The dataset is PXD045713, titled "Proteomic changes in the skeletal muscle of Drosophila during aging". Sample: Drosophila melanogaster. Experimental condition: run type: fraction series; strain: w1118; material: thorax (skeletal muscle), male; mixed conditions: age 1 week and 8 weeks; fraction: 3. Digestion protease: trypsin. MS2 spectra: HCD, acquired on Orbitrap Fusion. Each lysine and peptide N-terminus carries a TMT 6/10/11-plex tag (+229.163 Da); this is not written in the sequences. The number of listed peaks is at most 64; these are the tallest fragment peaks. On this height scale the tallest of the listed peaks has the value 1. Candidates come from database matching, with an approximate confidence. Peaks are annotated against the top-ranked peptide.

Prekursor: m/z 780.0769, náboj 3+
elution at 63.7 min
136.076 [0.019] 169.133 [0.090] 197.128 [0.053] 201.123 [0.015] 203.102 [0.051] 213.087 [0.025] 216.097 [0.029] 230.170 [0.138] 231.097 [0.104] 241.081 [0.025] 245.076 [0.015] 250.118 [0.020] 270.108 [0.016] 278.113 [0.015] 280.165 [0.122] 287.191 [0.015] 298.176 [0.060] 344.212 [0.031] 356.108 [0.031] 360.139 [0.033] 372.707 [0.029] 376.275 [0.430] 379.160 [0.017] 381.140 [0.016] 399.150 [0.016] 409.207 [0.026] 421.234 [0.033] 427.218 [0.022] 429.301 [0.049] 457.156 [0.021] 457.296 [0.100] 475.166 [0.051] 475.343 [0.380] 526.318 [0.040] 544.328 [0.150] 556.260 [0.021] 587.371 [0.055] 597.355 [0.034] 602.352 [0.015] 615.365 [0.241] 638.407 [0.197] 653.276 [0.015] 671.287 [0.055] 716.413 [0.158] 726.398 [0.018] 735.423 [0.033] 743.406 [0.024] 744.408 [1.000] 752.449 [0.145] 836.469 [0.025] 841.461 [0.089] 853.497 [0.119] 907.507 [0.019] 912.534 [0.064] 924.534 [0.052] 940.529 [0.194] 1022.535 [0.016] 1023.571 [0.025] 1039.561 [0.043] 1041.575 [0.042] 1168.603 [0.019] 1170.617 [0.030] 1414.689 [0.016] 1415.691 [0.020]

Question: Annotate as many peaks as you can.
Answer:
376.275	y1
475.343	y2
638.407	y3
752.449	y4
853.497	y5
924.534	y6
1039.561	y7
1168.603	y8
287.191	b1
344.212	b2
457.296	b3
544.328	b4
615.365	b5
744.408	b6
841.461	b7
940.529	b8
1041.575	b9
1170.617	b10
1414.689	b12
735.423	y4-NH3
836.469	y5-NH3
907.507	y6-NH3
1022.535	y7-NH3
526.318	b4-H2O
597.355	b5-H2O
726.398	b6-H2O
1023.571	b9-H2O
429.301	a3
587.371	a5
716.413	a6
912.534	a8
169.133	int(PV-CO)
197.128	int(PV)
201.123	int(IS)
203.102	int(TE-CO)
213.087	int(TE-H2O)
216.097	int(TN)
231.097	int(TE)
245.076	int(ED)
250.118	int(NY-CO)
278.113	int(NY)
280.165	int(PVT-H2O)
298.176	int(PVT)
360.139	int(TEE)
379.160	int(TNY)
427.218	int(EPVT)
475.166	int(TEED)
556.260	int(PVTEE)
671.287	int(PVTEED)
136.076	Y immonium
230.170	whole tag
1415.691	b12 13C

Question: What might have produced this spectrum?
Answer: GGISAEPVTEEDATNYVK
How sure: near certain, 99%

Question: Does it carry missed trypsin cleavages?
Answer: There are none.